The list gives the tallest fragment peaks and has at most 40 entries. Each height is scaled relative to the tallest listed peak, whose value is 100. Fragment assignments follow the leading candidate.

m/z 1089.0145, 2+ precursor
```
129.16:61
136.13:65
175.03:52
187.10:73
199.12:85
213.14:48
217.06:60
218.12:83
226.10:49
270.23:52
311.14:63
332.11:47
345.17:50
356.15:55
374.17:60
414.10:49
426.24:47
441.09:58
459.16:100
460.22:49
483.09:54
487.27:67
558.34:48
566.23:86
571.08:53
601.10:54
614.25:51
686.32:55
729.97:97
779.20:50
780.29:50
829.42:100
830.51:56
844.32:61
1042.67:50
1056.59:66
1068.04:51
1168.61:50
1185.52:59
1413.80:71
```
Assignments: nothing assigned
Proposed peptides: unassigned
Precursor neutral mass: 2176.014 Da

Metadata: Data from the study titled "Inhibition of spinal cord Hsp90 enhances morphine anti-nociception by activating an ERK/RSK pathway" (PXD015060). In terms of species, the sample is from Mus musculus. Recorded for this sample: material: spinal cord lysate; extract: SDS-PAGE gel slice, in-gel trypsin digest. The peptides were measured on Orbitrap Fusion Lumos. Fragments were measured at unit resolution, so match them within 0.5 m/z.